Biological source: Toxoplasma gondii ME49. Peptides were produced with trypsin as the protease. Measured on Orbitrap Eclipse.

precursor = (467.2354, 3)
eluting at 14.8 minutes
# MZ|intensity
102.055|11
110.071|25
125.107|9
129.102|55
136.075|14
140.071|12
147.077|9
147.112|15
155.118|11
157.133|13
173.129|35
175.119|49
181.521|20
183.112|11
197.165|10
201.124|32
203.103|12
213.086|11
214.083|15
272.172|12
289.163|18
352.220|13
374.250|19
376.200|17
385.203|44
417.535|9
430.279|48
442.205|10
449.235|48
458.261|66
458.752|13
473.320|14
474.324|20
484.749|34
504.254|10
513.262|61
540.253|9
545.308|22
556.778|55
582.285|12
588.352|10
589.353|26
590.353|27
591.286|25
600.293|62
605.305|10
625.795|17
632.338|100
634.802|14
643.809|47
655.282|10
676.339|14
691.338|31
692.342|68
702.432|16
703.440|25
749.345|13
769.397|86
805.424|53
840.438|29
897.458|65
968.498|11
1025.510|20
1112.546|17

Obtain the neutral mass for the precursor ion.
1398.684 Da = 3 × (m/z − 1.00728).

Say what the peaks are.
y1 +R 175.119 | y4 +AAI 430.279 | y5 +D 545.308 | y6 +S 632.338 | y7 +H 769.397 | y7++ 385.203 | y8 +A 840.438 | y9 +G 897.458 | y9++ 449.235 | y10 +A 968.498 | y10++ 484.749 | y11 +G 1025.510 | y11++ 513.262 | y12 +S 1112.546 | y12++ 556.778 | y13++ +S 600.293 | y14++ +S 643.809 | b2 +LS 201.124 | y7-H2O++ 376.200 | y11-H2O++ 504.254 | y13-H2O++ 591.286 | y14-H2O++ 634.802 | b2-H2O 183.112 | a2 173.129 | immonium H 110.071

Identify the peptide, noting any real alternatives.
LSSSGAGAHSDAAIR
Match confidence: 0.99
Could also be: -

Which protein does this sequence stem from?
Coatomer subunit beta (Q9U4N3), residues 656 to 670 (other genes whose proteins hold it: 1).

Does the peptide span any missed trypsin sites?
Zero missed sites.

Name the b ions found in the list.
b2.

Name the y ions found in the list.
y1, y4, y5, y6, y7, y8, y9, y10, y11, y12, y13 and y14.